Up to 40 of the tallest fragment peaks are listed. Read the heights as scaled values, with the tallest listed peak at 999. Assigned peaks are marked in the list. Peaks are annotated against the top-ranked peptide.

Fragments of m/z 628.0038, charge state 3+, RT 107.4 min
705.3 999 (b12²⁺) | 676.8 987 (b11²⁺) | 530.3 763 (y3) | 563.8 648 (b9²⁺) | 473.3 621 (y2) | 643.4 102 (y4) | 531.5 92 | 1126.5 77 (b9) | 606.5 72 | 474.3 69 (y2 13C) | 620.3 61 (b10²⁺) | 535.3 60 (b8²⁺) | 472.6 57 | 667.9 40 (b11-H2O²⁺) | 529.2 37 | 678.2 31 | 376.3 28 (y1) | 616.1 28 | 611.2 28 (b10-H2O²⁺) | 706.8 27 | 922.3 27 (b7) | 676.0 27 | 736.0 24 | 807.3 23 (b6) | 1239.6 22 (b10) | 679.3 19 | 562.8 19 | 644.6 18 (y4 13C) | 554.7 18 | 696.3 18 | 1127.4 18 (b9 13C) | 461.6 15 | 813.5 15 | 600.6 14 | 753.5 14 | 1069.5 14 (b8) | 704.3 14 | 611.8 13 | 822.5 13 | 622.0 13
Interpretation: (+229.16)-C(+57.02)M(+15.99)AAGADFGLLGPK(+229.16) [0.99]
Elemental formula: C77[13C]8H138N18[15N]2O23S2 | Calculated monoisotopic mass: 1880.9894 Da | Bond coverage: 8 of 13 | Precursor neutral mass: 1880.990 Da

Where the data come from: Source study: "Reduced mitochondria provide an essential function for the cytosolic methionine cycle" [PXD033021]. Organism: Paratrimastix pyriformis. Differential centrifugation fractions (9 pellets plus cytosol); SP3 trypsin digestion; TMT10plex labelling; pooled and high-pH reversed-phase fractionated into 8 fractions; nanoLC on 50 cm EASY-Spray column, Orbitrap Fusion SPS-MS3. Recorded for this sample: material: cells; tmt channels: differential centrifugation subcellular fractions (LOPIT). enzyme=trypsin. Fragmentation was carried out by CID, with Orbitrap Fusion as the instrument. Fragments were measured at unit resolution, so match them within 0.5 m/z.